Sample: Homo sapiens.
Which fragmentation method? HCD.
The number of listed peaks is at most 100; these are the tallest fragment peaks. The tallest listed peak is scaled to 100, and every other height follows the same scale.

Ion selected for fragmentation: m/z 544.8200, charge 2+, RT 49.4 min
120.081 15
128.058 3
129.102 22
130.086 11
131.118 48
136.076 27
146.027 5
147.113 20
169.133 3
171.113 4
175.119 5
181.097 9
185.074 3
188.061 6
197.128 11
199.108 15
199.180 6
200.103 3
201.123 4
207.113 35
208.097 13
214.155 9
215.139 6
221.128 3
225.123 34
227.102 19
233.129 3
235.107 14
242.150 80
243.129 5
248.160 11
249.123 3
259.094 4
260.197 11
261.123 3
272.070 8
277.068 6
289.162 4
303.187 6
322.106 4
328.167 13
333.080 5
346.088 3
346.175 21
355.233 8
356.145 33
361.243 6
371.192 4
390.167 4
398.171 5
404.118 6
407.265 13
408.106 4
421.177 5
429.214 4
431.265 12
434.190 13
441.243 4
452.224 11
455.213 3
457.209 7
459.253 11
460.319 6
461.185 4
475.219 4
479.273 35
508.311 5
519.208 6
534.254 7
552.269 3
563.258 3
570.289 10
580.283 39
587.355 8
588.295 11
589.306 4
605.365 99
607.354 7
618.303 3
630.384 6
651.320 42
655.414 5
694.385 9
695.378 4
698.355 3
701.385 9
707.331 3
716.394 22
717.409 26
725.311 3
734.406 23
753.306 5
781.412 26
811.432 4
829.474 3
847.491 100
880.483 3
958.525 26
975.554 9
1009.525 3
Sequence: IQLEPTFIK
Match confidence: 99%
Mods: none | Mass error: -2.1 ppm | Explained intensity: 51% | Cleavages seen: 8 of 8 | Source protein: Stress-induced-phosphoprotein 1 (STIP1, P31948) | Precursor neutral mass: 1087.625 Da | Stretches of unproven order: none
Fragment ions: 120.081 is imm F; 129.102 is y1-H2O; 130.086 is y1-NH3; 147.113 is y1; 171.113 is internal PT-CO; 181.097 is internal PT-H2O; 199.108 is internal PT; 214.155 is a2; 221.128 is internal TF-CO; 225.123 is b2-NH3; 227.102 is internal EP; 242.150 is b2; 249.123 is internal TF; 260.197 is y2; 303.187 is y5++; 328.167 is internal PTF-H2O; 346.175 is internal PTF; 355.233 is b3; 371.192 is internal QLE; 407.265 is y3; 475.219 is internal EPTF; 479.273 is y8-H2O++; 508.311 is y4; 587.355 is y5-H2O; 605.365 is y5; 716.394 is y6-H2O; 734.406 is y6; 811.432 is b7-H2O; 829.474 is y7-H2O; 847.491 is y7; 958.525 is y8-NH3; 975.554 is y8